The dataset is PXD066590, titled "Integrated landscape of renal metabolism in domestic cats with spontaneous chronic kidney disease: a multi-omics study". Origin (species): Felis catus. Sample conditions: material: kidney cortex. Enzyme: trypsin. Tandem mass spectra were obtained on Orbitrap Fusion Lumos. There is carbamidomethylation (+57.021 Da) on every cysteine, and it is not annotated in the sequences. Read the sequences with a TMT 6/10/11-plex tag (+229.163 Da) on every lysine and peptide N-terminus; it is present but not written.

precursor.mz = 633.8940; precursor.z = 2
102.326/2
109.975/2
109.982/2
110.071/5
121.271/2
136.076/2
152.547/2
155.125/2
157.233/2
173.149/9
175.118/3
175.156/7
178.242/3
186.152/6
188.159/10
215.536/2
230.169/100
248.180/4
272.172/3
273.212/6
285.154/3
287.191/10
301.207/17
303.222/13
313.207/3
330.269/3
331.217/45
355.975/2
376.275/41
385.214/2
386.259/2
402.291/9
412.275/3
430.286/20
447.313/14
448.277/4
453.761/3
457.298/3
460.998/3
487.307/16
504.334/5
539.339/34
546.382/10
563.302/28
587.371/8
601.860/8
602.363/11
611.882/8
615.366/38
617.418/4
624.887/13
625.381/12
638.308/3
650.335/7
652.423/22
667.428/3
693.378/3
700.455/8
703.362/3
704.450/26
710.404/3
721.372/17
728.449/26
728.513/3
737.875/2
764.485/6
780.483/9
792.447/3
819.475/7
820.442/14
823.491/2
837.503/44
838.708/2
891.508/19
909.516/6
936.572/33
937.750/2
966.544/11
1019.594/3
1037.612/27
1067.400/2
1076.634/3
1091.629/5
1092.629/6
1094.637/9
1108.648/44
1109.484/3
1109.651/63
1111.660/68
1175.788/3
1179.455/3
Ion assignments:
136.076 Y immonium
230.169 whole tag
285.154 int(VGQ)
303.222 a1+
331.217 b1+
376.275 y1+
402.291 a2+
412.275 b2-H2O+
430.286 b2+
487.307 b3+
539.339 y2+
587.371 a4+
615.366 b4+
624.887 parent-H2O++
625.381 parent-NH3++
652.423 y3+
700.455 a5+
728.449 b5+
780.483 y4+
837.503 y5+
891.508 b6+
936.572 y6+
Peptide call: TVGQLYK
Confidence: confident, 99%
PTMs: only the fixed ones; Elemental formula: C53[13C]8H101N11[15N]2O15; Theoretical neutral mass: 1265.7749 Da; Bond coverage: 6 of 6; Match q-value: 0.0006; Neutral mass: 1265.773 Da